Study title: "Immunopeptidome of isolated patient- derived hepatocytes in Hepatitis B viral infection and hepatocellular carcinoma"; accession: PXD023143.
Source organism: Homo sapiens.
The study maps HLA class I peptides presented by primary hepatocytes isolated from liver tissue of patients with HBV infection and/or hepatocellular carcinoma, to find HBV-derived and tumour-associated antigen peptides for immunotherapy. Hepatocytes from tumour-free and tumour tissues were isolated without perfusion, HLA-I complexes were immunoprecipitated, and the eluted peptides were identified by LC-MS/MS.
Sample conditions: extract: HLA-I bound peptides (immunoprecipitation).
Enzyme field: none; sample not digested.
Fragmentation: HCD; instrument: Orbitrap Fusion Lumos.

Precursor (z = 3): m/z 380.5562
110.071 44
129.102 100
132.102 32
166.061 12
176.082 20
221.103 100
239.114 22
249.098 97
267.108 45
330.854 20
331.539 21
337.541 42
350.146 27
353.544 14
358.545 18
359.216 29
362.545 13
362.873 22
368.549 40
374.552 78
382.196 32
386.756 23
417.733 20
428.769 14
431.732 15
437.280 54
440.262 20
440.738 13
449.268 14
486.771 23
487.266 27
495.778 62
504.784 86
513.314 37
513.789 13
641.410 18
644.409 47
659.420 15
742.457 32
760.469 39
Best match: EHTKERVKL (prob. 0.99)
Mods: none
Error: +0.8 ppm
Explained intensity: 55%
Protein match: Protein RCC2 (RCC2, Q9P258)
Position in protein: 89-97
Species: Homo sapiens
Stretches of unproven order: E5-V7
Fragment matches: {"132.102": "y1", "644.409": "y5", "386.756": "y6 2+", "437.280": "y7 2+", "337.541": "y8 3+", "267.108": "b2", "440.738": "b7 2+", "504.784": "b8 2+", "428.769": "y7-NH3 2+", "249.098": "b2-H2O", "350.146": "b3-H2O", "382.196": "b6-H2O 2+", "431.732": "b7-H2O 2+", "495.778": "b8-H2O 2+", "239.114": "a2", "374.552": "prec-H2O 3+", "513.314": "KERV internal", "110.071": "imm(H)"}